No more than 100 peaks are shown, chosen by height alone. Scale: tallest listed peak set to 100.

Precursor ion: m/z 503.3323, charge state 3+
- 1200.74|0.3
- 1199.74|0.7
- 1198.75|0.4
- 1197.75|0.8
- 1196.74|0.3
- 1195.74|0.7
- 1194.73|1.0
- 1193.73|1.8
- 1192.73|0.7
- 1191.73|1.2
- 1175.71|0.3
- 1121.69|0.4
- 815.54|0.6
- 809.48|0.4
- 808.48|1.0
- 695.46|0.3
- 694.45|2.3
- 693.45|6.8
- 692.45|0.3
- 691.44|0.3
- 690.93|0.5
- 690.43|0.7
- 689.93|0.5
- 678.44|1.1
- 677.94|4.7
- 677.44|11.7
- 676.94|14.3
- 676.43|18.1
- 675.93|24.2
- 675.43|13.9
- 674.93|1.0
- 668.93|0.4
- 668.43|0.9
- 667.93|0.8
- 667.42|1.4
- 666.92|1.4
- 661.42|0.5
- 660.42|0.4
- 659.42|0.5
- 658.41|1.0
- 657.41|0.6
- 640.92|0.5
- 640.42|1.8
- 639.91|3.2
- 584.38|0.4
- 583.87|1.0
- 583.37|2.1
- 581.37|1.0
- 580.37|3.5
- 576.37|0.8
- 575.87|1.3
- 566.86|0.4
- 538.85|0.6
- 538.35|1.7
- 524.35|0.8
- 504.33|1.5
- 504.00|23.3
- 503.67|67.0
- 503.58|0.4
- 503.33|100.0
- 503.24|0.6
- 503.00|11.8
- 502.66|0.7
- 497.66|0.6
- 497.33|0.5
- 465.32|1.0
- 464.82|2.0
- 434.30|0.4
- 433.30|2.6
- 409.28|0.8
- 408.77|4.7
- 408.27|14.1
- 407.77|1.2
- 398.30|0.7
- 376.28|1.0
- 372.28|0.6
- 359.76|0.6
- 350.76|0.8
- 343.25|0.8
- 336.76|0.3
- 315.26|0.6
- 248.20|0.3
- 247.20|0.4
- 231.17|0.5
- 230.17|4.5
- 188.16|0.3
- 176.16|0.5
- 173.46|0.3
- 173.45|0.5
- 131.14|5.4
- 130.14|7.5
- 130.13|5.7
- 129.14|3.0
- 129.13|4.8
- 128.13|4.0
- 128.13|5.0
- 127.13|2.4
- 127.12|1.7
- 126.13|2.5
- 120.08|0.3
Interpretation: (tmt)-LK(tmt)DLFGK(tmt) [0.99]
Mods: a TMT 6/10/11-plex tag on the N-terminus, a TMT 6/10/11-plex tag on K2 and a TMT 6/10/11-plex tag on K7; Precursor mass error: +0.6 ppm; Intensity explained: 68%; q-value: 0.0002; Precursor neutral mass: 1506.975 Da; Order not fixed by the main ion series: none
Fragment matches:
y1 +K(tmt): 376.28
y2 +G: 433.30
y3 +F: 580.37
y4 +L: 693.45
y5 +D: 808.48
y6++ +K(tmt): 583.37
b1 +(tmt)-L: 343.25
b2++ +K(tmt): 350.76
b3 +D: 815.54
b3++: 408.27
b4++ +L: 464.82
b5++ +F: 538.35
b6++ +G: 566.86
a1: 315.26
p-H2O+++: 497.33
p+++: 503.33
F immonium: 120.08
tag ion: 230.17
tag reporter: 126.13
tag reporter: 127.12
tag reporter: 127.13
tag reporter: 128.13
tag reporter: 128.13
tag reporter: 129.13
tag reporter: 129.14
tag reporter: 130.13
tag reporter: 130.14
tag reporter: 131.14
tag ion isotope: 231.17
b3++ isotope: 408.77
b3++ 2nd isotope: 409.28
y2 isotope: 434.30
b4++ isotope: 465.32
p-H2O+++ isotope: 497.66
p+++ isotope: 503.67
p+++ 2nd isotope: 504.00
p+++ 3rd isotope: 504.33
b5++ isotope: 538.85
y3 isotope: 581.37
y6++ isotope: 583.87
y6++ 2nd isotope: 584.38
y4 isotope: 694.45
y4 2nd isotope: 695.46
y5 isotope: 809.48

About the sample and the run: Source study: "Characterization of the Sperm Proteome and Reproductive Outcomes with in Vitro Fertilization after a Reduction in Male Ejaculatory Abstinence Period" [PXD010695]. Sampled organism(s): Homo sapiens. Sample details: material: sperm from semen; clinical group: normal. The digestion used trypsin. The measurements used Orbitrap Fusion as the mass spectrometer and HCD for fragmentation.